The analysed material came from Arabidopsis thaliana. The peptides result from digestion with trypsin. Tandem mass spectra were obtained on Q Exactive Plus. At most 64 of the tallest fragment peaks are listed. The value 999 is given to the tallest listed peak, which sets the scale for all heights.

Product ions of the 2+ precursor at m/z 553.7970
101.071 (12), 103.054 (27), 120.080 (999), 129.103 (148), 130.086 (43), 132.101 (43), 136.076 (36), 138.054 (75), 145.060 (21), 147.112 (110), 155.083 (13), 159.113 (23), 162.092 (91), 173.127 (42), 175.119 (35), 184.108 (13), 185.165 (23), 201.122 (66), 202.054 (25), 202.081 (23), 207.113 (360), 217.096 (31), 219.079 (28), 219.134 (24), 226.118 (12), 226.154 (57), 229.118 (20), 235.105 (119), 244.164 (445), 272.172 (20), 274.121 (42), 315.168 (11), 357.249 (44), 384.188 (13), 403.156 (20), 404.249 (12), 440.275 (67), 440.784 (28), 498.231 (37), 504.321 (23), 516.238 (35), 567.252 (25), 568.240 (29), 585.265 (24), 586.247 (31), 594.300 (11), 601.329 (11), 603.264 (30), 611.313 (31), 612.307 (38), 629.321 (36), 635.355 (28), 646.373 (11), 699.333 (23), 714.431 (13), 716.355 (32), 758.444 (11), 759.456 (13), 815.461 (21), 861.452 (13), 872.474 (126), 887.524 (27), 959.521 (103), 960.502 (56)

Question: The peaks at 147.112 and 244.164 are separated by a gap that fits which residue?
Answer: Spacing 97.052 -> proline (P), residue mass 97.053.

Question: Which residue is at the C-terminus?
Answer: Lysine, i.e. K.

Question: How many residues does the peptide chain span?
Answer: 11 residues.

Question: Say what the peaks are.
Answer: 147.112 = y1, 244.164 = y2, 357.249 = y3, 758.444 = y7, 815.461 = y8, 872.474 = y9, 959.521 = y10, 235.105 = b2, 129.103 = y1-18, 130.086 = y1-17, 226.154 = y2-18, 217.096 = b2-18, 274.121 = b3-18, 207.113 = a2, 145.060 = int. SG, 173.127 = int. SL-28, 201.122 = int. SL, 202.081 = int. SN, 315.168 = int. NSL, 120.080 = immonium F

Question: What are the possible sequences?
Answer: FSGGSNSLIPK - 0.99